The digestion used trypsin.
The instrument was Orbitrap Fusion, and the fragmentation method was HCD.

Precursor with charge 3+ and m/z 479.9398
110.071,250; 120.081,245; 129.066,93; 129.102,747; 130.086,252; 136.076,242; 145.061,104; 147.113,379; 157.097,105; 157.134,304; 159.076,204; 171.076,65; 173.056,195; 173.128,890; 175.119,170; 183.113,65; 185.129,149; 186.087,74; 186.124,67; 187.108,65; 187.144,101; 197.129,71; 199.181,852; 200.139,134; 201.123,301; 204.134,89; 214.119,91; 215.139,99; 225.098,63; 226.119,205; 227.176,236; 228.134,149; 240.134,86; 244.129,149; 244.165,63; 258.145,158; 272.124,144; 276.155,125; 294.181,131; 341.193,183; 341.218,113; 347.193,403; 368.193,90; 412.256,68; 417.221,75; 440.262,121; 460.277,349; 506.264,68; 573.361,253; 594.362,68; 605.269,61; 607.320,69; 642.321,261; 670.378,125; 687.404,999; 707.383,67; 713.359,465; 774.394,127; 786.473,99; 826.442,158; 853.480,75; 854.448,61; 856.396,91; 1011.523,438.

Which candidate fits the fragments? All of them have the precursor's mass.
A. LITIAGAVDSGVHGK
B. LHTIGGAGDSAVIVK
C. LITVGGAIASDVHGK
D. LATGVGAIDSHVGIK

Option C. The matched b and y ions number 5 for A, 2 for B, 10 for C and 2 for D.

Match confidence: 0.99
Annotated peaks: immonium H 110.071, y1-H2O 129.102, y1-NH3 130.086, y1 147.113, GGA internal 186.087, y2-H2O 186.124, y2-NH3 187.108, a2 199.181, y2 204.134, VGG internal 214.119, b2 227.176, TVG-H2O internal 240.134, TVG internal 258.145, y3 341.193, y4 440.262, y11++ 506.264, b7-H2O 594.362, y6 642.321, y7 713.359, y8 826.442, y11 1011.523